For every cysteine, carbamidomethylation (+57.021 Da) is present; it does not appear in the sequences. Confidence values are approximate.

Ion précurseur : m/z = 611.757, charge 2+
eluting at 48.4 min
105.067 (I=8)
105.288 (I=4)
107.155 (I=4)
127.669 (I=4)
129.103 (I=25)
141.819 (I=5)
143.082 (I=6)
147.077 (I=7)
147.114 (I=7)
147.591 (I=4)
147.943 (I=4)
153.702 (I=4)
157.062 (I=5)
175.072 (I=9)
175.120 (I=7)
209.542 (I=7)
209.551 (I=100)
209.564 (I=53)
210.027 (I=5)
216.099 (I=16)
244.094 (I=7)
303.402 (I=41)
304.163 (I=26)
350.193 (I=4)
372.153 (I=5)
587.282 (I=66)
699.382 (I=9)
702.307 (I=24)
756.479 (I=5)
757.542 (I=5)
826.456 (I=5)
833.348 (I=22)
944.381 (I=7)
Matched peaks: 175.120: y1, 304.163: y2, 587.282: y5, 702.307: y6, 833.348: y7, 175.072: b2, 944.381: y8-NH3, 157.062: b2-H2O, 244.094: b3-H2O, 372.153: b4-H2O, 147.077: a2
Proposed peptide: SSSQMDPADER (prob. 0.99)
Matched intensity: 36%
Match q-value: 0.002
Observed mass: 1221.499 Da

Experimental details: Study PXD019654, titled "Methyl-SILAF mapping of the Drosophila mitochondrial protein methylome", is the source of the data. Sample organism: Drosophila melanogaster. The digest was prepared with trypsin. Tandem mass spectra were obtained by HCD.